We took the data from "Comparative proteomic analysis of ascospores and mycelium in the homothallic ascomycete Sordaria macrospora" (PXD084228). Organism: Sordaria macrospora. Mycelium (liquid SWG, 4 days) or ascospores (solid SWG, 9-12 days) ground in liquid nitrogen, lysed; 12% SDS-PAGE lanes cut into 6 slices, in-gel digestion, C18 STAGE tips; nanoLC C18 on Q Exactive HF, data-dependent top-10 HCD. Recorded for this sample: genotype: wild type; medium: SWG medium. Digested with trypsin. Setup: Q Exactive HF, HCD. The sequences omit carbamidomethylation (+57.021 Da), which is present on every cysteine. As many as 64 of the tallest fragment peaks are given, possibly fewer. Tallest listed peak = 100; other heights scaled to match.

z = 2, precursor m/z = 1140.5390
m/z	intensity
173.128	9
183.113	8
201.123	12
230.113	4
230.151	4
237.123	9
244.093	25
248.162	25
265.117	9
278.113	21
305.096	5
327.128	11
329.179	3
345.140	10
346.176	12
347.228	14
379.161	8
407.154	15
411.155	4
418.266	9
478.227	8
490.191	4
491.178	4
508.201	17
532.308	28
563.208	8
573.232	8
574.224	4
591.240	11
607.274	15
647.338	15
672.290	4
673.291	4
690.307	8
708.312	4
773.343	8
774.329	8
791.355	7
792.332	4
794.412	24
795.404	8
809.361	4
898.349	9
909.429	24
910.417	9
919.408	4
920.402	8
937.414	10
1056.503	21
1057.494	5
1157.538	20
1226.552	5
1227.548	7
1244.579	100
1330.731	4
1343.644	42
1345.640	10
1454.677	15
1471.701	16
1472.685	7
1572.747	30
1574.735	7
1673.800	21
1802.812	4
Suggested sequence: VTYNETTQVSTFDFDNAVTK
Chance of being right: 99%
Also possible: nothing close
Modifications: none
Precursor mass error: +1.8 ppm
Order not fixed by the main ion series: V1-T2, Y3-N4, T19-K20
Peak assignments: {"y2": 248.162, "y3": 347.228, "y4": 418.266, "y5": 532.308, "y6": 647.338, "y7": 794.412, "y8": 909.429, "y9": 1056.503, "y10": 1157.538, "y11": 1244.579, "y12": 1343.644, "y13": 1471.701, "y14": 1572.747, "y15": 1673.800, "y16": 1802.812, "b2": 201.123, "b4": 478.227, "b5": 607.274, "b6": 708.312, "b7": 809.361, "b8": 937.414, "y2-H2O": 230.151, "y11-H2O": 1226.552, "y11-NH3": 1227.548, "y13-NH3": 1454.677, "b2-H2O": 183.113, "b3-H2O": 346.176, "b6-H2O": 690.307, "b7-H2O": 791.355, "b7-NH3": 792.332, "b8-H2O": 919.408, "b8-NH3": 920.402, "a2": 173.128, "internal-TQ": 230.113, "internal-TY-CO": 237.123, "internal-NE": 244.093, "internal-TY": 265.117, "internal-YN": 278.113, "internal-NET-H2O": 327.128, "internal-TQV": 329.179, "internal-NET": 345.140, "internal-TYN": 379.161, "internal-YNE": 407.154, "internal-TYNE": 508.201}